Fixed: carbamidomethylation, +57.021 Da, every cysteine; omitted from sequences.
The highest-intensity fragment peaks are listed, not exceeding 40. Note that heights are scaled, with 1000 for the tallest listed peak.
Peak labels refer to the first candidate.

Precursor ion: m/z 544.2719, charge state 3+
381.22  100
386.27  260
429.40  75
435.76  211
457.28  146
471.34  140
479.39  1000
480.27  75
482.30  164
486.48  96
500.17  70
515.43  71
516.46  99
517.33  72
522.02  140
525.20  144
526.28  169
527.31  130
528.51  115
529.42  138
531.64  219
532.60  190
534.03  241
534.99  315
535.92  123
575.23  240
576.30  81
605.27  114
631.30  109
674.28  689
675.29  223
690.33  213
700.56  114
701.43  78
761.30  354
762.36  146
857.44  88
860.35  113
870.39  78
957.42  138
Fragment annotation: 479.39 y9^2, 674.28 b5, 761.30 y7, 386.27 b6^2, 575.23 y5 or b4, 675.29 b5 M+1, 690.33 y6, 435.76 b7^2, 762.36 y7 M+1, 471.34 b8^2, 957.42 y9, 860.35 y8, 381.22 y7^2, 870.39 b7
Rank 1: [Acetyl]-DRFNVPVADADLEK (confidence 0.15); alternatively [Acetyl]-DRFNVPVADADIEK (confidence 0.15)
The sequence fits with Ile and with Leu.

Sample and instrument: Enzymatic digestion was performed using trypsin. The data come from LTQ Orbitrap Velos. Low-resolution MS/MS; allow 0.5 m/z on fragment masses.